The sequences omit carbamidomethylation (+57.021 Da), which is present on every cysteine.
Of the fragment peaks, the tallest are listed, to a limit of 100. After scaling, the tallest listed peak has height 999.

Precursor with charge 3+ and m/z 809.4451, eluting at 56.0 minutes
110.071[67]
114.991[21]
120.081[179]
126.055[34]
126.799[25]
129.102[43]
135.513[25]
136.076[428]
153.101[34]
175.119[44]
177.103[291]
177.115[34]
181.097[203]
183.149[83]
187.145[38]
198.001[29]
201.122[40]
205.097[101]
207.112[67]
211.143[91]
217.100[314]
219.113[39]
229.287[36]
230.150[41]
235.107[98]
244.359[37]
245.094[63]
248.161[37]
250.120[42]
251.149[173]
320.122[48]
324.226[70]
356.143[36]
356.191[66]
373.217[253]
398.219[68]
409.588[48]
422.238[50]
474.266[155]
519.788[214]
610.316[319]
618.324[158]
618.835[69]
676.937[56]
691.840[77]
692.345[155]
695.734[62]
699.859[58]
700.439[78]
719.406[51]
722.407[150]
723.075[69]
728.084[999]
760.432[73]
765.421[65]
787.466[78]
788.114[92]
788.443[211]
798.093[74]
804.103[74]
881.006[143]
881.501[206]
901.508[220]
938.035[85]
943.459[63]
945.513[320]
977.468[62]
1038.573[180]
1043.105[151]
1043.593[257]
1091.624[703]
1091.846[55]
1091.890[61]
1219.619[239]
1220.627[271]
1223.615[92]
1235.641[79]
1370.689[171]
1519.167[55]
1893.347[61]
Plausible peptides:
1. M[Oxidation]PPPINPILASLQHNSILTPTR - firm, 99%
Modifications: oxidation on M1
Chemical formula: C108H180N30O31S
Precursor mass error: -0.7 ppm
Organism: Homo sapiens
Precursor neutral mass: 2425.313 Da
Order not fixed by the main ion series: P4-I5, P7-L9, A10-Q13, P20-T21
Ions assigned: 110.071 is imm. H, 175.119 is y(1), 181.097 is b(2)-CH4SO, 217.100 is a(2), 245.094 is b(2), 324.226 is int(PIL), 356.191 is y(3)-NH3, 373.217 is y(3), 422.238 is int(PPIN), 474.266 is y(4), 519.788 is y(9)++, 695.734 is y(19)+++, 700.439 is y(6), 719.406 is y(13)++, 728.084 is y(20)+++, 760.432 is y(21)+++, 787.466 is y(7), 788.114 is precursor-CH4SO+++, 788.443 is precursor-CH4SO+++ 13C, 881.006 is y(16)++, 881.501 is y(16)++ 13C, 901.508 is y(8), 938.035 is y(17)++, 1038.573 is y(9), 1043.105 is y(19)++, 1091.624 is y(20)++

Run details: This one is from Homo sapiens. The experiment used HCD for fragmentation.